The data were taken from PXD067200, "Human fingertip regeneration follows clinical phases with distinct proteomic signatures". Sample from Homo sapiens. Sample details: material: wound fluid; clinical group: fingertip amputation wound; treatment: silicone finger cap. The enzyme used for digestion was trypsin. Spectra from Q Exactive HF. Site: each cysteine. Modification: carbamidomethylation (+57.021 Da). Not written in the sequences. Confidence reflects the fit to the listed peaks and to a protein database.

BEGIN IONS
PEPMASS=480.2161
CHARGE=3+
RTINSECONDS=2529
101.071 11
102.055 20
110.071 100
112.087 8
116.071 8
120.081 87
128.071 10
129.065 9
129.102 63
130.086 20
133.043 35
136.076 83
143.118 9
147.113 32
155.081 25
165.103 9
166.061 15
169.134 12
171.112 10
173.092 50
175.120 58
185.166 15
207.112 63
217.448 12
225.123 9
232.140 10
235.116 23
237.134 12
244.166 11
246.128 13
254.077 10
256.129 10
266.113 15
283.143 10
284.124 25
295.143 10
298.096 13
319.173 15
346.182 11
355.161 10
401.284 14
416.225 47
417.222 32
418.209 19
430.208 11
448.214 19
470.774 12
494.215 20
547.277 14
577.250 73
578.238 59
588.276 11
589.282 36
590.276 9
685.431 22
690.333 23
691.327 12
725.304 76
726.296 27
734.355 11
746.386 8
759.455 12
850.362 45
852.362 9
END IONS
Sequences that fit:
1. (+26)-EQAPHCICANGR - 85%
Bonds covered: 10 of 11
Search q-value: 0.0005
Protein: Alpha-2-macroglobulin (A2M, P01023)
Protein's organism: Homo sapiens
Neutral mass: 1437.626 Da
Assignments:
101.071  imm Q
102.055  imm E
110.071  imm H
112.087  imm R-NH3
128.071  a1+
133.043  imm C(cam)
175.120  y1+
232.140  y2+
256.129  a2+
266.113  b2-H2O+
284.124  b2+
295.143  b5++
346.182  y3+
355.161  b3+
417.222  y4+
494.215  y8++
577.250  y5+
690.333  y6+
850.362  y7+